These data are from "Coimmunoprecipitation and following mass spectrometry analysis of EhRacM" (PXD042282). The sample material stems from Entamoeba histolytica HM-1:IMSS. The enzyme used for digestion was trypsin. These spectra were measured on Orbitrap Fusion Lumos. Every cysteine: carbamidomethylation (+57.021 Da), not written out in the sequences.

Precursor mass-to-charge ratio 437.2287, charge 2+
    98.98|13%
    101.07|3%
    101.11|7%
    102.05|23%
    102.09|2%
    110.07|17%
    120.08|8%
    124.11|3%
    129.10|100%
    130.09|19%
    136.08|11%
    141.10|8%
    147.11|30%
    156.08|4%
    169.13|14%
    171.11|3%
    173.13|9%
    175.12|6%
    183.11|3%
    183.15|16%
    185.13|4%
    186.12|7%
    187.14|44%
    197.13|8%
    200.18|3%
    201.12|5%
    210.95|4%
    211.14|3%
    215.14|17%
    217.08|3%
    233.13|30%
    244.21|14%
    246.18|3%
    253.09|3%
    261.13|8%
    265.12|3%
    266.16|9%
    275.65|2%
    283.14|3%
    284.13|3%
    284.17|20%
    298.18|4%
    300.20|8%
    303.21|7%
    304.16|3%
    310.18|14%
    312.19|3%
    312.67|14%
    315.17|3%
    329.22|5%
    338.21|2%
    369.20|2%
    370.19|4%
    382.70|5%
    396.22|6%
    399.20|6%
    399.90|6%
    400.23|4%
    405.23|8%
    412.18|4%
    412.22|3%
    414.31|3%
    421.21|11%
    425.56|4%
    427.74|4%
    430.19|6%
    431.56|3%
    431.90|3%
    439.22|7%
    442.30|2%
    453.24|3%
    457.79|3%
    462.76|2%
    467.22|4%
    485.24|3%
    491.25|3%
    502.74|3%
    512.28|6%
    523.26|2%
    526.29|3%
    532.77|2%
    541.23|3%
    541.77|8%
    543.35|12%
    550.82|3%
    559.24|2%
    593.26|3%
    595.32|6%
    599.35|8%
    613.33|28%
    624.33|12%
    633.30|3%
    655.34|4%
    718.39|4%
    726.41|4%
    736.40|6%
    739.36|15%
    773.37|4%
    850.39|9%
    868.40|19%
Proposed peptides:
1. M[Oxidation]LTLDHK [secure]
Chemical formula: C37H64N10O12S
Bonds covered: 6 of 6
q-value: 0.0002
Taxon: Entamoeba histolytica
Interpreted peaks: 101.11 [imm K], 110.07 [imm H], 129.10 [y1-H2O], 130.09 [y1-NH3], 147.11 [y1], 197.13 [b2-CH4SO], 233.13 [a2], 261.13 [b2], 266.16 [y2-H2O], 284.17 [y2], 298.18 [b3-CH4SO], 399.20 [y3], 405.23 [precursor-CH4SO²⁺], 467.22 [int. TLDH], 512.28 [y4], 595.32 [y5-H2O], 613.33 [y5], 726.41 [y6]
Looks chimeric with: KVTLEDGKEYK (3+, m/z 437.24): 310.18 [y2], 329.22 [b3], 439.22 [y3], 442.30 [b4], 624.33 [y5], 739.36 [y6], 868.40 [y7]